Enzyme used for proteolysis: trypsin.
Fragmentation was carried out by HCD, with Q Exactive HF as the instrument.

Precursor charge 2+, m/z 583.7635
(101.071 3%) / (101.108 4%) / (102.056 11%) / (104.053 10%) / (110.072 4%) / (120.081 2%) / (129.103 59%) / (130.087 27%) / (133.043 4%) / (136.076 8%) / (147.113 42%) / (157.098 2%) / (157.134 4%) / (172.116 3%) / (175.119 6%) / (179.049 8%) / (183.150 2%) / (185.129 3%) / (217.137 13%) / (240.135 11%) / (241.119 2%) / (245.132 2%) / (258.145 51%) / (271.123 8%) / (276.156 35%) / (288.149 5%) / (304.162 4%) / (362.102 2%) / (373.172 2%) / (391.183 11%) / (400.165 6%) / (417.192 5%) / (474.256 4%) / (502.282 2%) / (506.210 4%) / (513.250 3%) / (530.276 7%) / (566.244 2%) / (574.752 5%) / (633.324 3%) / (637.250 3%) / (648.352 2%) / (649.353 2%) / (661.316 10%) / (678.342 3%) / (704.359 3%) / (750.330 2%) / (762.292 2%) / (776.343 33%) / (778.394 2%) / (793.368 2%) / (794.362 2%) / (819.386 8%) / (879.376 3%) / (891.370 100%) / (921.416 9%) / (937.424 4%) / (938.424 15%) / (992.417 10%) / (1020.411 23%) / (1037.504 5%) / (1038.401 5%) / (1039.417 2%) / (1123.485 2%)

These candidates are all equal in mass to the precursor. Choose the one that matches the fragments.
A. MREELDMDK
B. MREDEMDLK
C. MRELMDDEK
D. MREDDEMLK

Candidate C: MRELMDDEK. Matched b and y ion counts: 6 for A, 6 for B, 14 for C and 6 for D.

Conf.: 0.99
What each peak is: 891.370 (b7+) | 129.103 (y1-H2O+) | 258.145 (y2-H2O+) | 147.113 (y1+) | 276.156 (y2+) | 776.343 (b6+) | 130.087 (y1-NH3+) | 1020.411 (b8+) | 217.137 (LM-CO internal) | 391.183 (y3+) | 102.056 (imm E) | 104.053 (imm M) | 992.417 (a8+) | 661.316 (b5+) | 271.123 (b2-NH3+) | 530.276 (b4+) | 400.165 (b3-NH3+) | 574.752 (precursor-H2O++) | 417.192 (b3+) | 288.149 (b2+) | 101.108 (imm K) | 506.210 (y4+) | 513.250 (b4-NH3+) | 879.376 (y7+) | 633.324 (a5+) | 637.250 (y5+) | 245.132 (LM internal) | 502.282 (a4+) | 373.172 (y3-H2O+) | 362.102 (MDD internal) | 750.330 (y6+)